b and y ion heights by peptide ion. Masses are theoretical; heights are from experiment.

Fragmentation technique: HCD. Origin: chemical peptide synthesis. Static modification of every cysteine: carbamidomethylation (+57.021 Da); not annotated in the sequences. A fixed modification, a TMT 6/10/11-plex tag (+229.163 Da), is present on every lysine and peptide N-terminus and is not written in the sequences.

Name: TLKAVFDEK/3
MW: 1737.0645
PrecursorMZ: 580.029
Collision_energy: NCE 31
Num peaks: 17
331.218 9 b1
376.276 39 y1
401.284 24 b3^2+
436.802 56 b4^2+
444.302 12 b2
486.336 98 b5^2+
505.318 63 y2
559.871 21 b6^2+
617.384 100 b7^2+
620.345 24 y3
647.892 17 y7^2+
681.905 25 b8^2+
704.434 29 y8^2+
767.414 75 y4
866.482 19 y5
872.597 7 b4
937.519 20 y6

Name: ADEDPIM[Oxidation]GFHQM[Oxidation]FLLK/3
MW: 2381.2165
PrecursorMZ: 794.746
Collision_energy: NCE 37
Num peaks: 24
301.207 5 b1
376.276 38 y1
416.234 16 b2
489.360 32 y2
545.277 9 b3
581.336 9 y7^2+
602.444 21 y3
660.304 100 b4
679.816 8 b10^2+
683.381 2 y9^2+
743.845 9 b11^2+
749.512 29 y4
756.899 1 y10^2+
757.357 11 b5
817.363 2 b12^2+
861.967 2 y12^2+
870.441 21 b6
896.548 7 y5
1017.476 3 b7
1024.606 6 y6
1041.516 1 y15^2+
1074.497 7 b8
1161.665 2 y7
1221.566 8 b9

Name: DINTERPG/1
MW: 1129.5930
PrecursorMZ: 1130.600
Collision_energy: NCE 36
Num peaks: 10
173.092 6 y2
329.193 17 y3
345.197 29 b1
458.281 11 b2
559.283 9 y5
572.324 24 b3
673.372 13 b4
786.410 100 y7
802.414 26 b5
958.516 17 b6

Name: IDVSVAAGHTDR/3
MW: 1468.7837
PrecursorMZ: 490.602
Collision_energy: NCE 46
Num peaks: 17
175.119 34 y1
264.630 7 y4^2+
290.146 4 y2
293.141 3 y5^2+
328.659 2 y6^2+
343.254 15 b1
391.194 15 y3
458.281 100 b2
528.253 4 y4
557.350 32 b3
585.274 12 y5
644.382 43 b4
656.311 10 y6
727.348 10 y7
743.450 6 b5
814.487 3 b6
826.417 1 y8

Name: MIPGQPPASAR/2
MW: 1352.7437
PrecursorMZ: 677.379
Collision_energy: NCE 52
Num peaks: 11
175.119 35 y1
246.156 6 y2
361.211 100 b1
404.225 2 y4
474.295 36 b2
501.278 5 y5
598.331 9 y6
628.369 6 b4
756.428 3 b5
783.411 1 y8
880.464 3 y9

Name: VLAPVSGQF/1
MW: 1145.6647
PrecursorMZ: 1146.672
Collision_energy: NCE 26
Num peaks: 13
294.145 2 y2
329.239 16 b1
438.198 2 y4
442.323 31 b2
513.360 100 b3
610.413 5 b4
634.320 50 y6
705.357 17 y7
709.481 36 b5
796.513 25 b6
818.441 7 y8
853.534 11 b7
981.593 36 b8

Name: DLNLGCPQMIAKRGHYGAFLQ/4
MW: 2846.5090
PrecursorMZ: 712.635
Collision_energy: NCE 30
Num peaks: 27
147.076 64 y1
260.160 22 y2
345.197 4 b1
407.229 1 y3
458.281 7 b2
572.324 55 b3
574.322 3 y13^3+
649.359 14 y15^3+
685.408 19 b4
698.351 3 y6
702.703 1 y16^3+
703.399 4 y10^2+
717.396 12 b15^3+
738.917 3 y11^2+
742.430 48 b5
771.750 7 b16^3+
790.757 6 b17^3+
795.459 7 y12^2+
814.436 52 b18^3+
860.980 10 y13^2+
863.459 100 b19^3+
900.499 19 b12^2+
902.460 49 b6
925.009 7 y14^2+
973.535 54 y15^2+
1053.551 4 y16^2+
1082.061 4 y17^2+

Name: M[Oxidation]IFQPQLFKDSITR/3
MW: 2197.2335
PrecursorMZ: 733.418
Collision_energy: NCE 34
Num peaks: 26
175.119 41 y1
276.167 6 y2
377.206 18 b1
389.251 3 y3
474.787 4 y6^2+
476.283 100 y4
490.290 13 b2
548.322 7 y7^2+
591.310 8 y5
604.864 5 y8^2+
637.358 13 b3
668.893 2 y9^2+
717.419 59 y10^2+
765.417 21 b4
781.449 8 y11^2+
804.473 4 b9^2+
854.983 15 y12^2+
861.986 17 b10^2+
905.502 3 b11^2+
911.525 14 y13^2+
948.568 2 y6
962.044 3 b12^2+
1012.568 5 b13^2+
1095.636 8 y7
1208.720 3 y8
1433.831 7 y10

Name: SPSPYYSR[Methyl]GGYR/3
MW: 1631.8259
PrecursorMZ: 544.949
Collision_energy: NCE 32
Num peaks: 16
175.119 54 y1
311.675 4 y5^2+
317.202 58 b1
355.191 3 y6^2+
395.204 4 y3
436.722 5 y7^2+
452.225 48 y4
501.287 100 b3
566.780 15 y9^2+
591.311 17 b8^2+
610.296 5 y10^2+
648.333 12 b10^2+
658.823 86 y11^2+
729.864 44 b11^2+
761.403 44 b5
924.466 8 b6